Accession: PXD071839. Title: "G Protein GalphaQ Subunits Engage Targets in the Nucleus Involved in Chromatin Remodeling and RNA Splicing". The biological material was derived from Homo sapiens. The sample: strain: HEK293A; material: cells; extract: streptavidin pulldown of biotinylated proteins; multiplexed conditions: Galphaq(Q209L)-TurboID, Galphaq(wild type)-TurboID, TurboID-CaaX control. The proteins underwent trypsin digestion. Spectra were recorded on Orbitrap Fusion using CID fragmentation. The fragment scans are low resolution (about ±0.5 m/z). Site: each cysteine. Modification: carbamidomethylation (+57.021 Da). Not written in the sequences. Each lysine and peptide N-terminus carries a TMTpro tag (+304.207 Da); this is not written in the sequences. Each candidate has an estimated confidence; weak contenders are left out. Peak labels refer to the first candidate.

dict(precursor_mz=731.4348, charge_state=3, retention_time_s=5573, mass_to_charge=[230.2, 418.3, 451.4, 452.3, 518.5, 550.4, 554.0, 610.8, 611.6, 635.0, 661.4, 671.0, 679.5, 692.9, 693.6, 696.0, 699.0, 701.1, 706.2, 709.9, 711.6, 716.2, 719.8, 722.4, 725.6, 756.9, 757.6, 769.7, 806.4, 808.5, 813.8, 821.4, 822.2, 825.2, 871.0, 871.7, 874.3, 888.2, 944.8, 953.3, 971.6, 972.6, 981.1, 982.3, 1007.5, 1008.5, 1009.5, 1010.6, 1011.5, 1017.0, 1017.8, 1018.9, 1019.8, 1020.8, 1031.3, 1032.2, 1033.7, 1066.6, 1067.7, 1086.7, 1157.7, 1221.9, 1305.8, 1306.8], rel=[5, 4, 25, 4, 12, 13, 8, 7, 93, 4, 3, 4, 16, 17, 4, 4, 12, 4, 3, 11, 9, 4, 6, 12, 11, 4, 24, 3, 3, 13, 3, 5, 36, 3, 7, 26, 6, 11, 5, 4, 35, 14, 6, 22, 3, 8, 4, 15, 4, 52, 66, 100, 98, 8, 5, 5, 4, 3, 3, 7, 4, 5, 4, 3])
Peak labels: 611.6 b6++ | 822.2 b9++ | 971.6 y5 | 871.7 b10++ | 451.4 y1 | 757.6 b8++ | 692.9 b7++ | 679.5 y3 | 972.6 y5 isotope | 550.4 y2 | 808.5 y4 | 518.5 b4++ | 888.2 y10++ | 725.6 prec-H2O+++ | 554.0 b5++ | 1086.7 y6 | 1221.9 b6 | 452.3 y1 isotope | 1157.7 y7 | 418.3 b1
Ranking:
  LKGQADYEEVK: very high
Modifications: only the fixed ones | Calculated mass: 2191.2670 Da | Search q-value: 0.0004 | Source protein: Homeobox protein cut-like 1 (CUX1, P39880) | Position in protein: 345-355 | Protein's organism: Homo sapiens | Order taken from the database: K2-Q4